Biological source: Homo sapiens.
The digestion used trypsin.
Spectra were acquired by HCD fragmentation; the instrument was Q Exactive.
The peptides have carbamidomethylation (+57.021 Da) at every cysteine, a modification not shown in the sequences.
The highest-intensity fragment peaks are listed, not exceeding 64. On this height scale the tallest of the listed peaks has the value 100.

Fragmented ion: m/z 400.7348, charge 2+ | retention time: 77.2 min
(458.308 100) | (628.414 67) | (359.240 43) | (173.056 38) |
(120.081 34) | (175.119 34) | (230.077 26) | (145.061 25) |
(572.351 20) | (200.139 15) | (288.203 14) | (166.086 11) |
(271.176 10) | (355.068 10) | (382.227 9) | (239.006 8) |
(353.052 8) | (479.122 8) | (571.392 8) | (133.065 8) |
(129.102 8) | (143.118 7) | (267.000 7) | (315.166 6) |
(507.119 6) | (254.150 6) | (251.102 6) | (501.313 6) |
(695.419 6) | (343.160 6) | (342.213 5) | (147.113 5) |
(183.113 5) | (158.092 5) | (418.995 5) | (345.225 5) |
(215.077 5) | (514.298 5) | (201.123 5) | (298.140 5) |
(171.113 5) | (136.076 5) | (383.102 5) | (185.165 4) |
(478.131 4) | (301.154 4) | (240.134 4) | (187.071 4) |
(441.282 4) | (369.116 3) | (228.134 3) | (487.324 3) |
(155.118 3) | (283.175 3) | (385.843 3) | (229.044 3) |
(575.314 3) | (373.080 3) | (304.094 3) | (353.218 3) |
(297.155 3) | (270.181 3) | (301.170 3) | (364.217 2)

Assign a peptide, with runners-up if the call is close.
(carb)-EGIVALR, probability 90%

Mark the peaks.
175.12  y1
288.20  y2
359.24  y3
458.31  y4
571.39  y5
628.41  y6
173.06  b1
230.08  b2
343.16  b3
158.09  y1-NH3
271.18  y2-NH3
342.21  y3-NH3
441.28  y4-NH3
145.06  a1
315.17  a3
143.12  GI-CO internal
171.11  GI internal
270.18  GIV internal

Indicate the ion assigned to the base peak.
Peak m/z 458.308 -> y4: the last 4 residues (VALR), charge 1+.

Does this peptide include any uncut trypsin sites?
No missed cleavages.